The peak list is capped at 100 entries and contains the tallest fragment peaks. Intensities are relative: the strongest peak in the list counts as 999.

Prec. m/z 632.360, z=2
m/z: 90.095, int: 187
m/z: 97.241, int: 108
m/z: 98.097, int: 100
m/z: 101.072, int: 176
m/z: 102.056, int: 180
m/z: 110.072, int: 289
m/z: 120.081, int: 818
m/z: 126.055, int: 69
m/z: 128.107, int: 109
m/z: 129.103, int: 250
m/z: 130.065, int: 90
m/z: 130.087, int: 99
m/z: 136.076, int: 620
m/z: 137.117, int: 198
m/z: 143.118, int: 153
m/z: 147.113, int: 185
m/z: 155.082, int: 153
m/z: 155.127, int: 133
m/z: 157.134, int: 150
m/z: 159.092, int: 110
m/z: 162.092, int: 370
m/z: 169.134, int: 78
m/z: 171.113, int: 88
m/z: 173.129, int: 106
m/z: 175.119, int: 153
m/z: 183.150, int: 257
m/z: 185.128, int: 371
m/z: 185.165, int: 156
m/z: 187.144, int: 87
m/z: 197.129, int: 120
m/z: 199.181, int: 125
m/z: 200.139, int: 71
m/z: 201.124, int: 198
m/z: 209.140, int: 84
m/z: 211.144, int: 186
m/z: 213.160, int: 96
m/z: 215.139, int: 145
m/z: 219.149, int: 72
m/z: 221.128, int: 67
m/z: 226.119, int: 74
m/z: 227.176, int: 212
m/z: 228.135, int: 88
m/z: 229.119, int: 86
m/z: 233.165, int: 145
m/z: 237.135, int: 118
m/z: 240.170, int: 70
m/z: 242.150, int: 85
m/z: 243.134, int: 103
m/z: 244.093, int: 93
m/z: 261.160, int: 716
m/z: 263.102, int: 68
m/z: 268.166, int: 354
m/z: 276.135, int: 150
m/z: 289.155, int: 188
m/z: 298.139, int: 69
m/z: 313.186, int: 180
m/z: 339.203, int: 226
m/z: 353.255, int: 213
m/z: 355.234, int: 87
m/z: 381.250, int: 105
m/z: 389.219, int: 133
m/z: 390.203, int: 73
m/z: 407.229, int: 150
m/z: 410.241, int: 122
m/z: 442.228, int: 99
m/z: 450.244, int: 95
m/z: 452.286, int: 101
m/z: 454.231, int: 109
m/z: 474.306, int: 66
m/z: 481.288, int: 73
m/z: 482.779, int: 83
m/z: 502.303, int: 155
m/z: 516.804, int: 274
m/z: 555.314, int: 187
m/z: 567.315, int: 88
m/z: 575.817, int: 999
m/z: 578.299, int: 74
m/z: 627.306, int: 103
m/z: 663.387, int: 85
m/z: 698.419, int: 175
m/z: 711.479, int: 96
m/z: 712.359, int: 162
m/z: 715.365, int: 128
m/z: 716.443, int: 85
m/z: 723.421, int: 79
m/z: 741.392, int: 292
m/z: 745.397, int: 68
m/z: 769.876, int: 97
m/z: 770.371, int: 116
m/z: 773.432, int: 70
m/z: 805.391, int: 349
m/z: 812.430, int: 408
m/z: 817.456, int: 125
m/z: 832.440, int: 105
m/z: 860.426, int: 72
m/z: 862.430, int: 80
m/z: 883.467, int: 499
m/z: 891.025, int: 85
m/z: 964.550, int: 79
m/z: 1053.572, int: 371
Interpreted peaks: y1 at 185.128; y2 at 313.186; y3 at 442.228; y4 at 555.314; y5 at 741.392; y6 at 812.430; y7 at 883.467; y9 at 1053.572; y10^2+ at 575.817; b2 at 211.144; b3 at 268.166; b4 at 381.250; b5 at 452.286; a2 at 183.150; a3 at 240.170; a4 at 353.255; internal GLA at 242.150; internal PGLA at 339.203; internal PGLAA at 410.241; Q immonium at 101.072; E immonium at 102.056; W immonium at 159.092
Match: LPGLAAWLEQR(+10.01) - near certain
Mods: a heavy SILAC label on R11
Chemical formula: C52[13C]6H92N12[15N]4O15
Taxon: Drosophila melanogaster
Measured neutral mass: 1262.705 Da

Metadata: The origin of the sample is Drosophila melanogaster. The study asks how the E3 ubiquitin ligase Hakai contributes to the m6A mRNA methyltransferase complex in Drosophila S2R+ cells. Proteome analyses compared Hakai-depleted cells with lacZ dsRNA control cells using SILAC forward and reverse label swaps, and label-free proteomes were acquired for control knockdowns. Conditions of this sample: strain: S2R+; material: cells; silac mix: Hakai knockdown (heavy) vs lacZ control knockdown (light), forward. Enzymatic digestion was performed using trypsin. The mass spectrometer used was Q Exactive Plus, with HCD as the fragmentation method.